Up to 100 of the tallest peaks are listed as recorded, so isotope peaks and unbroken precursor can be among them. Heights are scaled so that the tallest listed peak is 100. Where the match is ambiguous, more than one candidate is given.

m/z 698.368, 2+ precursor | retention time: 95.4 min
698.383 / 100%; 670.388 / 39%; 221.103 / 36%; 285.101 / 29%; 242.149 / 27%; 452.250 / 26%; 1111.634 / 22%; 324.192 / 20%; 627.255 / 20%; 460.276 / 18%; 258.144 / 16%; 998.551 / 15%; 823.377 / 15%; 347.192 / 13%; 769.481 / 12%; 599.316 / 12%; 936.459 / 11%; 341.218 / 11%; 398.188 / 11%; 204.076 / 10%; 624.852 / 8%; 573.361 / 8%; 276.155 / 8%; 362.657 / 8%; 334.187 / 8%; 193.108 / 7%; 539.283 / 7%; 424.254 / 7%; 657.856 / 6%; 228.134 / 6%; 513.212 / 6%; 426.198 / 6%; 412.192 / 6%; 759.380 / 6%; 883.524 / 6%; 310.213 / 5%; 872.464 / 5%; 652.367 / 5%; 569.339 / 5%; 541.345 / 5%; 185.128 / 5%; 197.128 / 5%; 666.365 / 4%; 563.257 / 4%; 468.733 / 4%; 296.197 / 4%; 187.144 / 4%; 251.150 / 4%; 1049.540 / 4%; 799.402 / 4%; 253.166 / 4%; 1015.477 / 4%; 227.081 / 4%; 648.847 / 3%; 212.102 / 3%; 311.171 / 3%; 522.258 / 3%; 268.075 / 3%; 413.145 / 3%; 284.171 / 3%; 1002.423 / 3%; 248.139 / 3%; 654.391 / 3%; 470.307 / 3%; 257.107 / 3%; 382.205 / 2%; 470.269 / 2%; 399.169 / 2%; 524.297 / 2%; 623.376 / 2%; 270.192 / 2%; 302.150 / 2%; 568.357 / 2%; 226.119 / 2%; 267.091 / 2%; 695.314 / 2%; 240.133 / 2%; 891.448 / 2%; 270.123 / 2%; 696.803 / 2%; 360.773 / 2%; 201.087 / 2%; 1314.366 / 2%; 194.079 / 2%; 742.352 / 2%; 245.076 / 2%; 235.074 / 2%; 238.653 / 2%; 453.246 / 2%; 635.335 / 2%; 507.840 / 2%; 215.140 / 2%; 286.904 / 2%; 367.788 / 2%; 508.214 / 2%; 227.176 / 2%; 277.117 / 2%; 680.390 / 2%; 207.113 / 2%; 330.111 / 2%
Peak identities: 276.155 y2 +EK, 347.192 y3 +A, 460.276 y4 +L, 573.361 y5 +I, 769.481 y7 +PV, 883.524 y8 +N, 998.551 y9 +D, 1111.634 y10 +L, 624.852 y11^2 +H, 285.101 b2 +M(+15.99)H, 398.188 b3 +L, 513.212 b4 +D, 627.255 b5 +N, 362.657 b6^2 +P, 823.377 b7 +V, 412.192 b7^2, 936.459 b8 +I, 468.733 b8^2, 1049.540 b9 +L, 258.144 y2-H2O, 221.103 b2-CH4SO, 267.091 b2-H2O, 334.187 b3-CH4SO, 563.257 b5-CH4SO, 759.380 b7-CH4SO, 872.464 b8-CH4SO, 257.107 a2, 666.365 precursor-CH4SO^2, 310.213 int. PVI, 311.171 int. NPV, 424.254 int. NPVI, 426.198 int. DNPV, 623.376 int. PVILAE
Call: M(+15.99)HLDNPVILAEK (confidence 99%)
PTMs: oxidation on M1 | Elemental formula: C61H102N16O19S | Explained intensity: 44% | Backbone bonds with an ion: 10 of 11 | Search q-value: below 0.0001 | Protein: Uncharacterized protein (CT1482, Q8KCE0) | Position in protein: 118-129 | Observed mass: 1394.721 Da | Residues whose order the peaks leave open: E11-K12

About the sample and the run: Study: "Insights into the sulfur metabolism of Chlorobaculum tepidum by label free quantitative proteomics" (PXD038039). The analysed material came from Chlorobaculum tepidum TLS. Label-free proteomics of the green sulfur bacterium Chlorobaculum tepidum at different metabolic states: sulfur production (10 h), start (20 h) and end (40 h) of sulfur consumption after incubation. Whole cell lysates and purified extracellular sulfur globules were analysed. The sample: material: whole cell lysate; time: 40 hours post incubation. Enzyme: trypsin. The fragments were produced by HCD.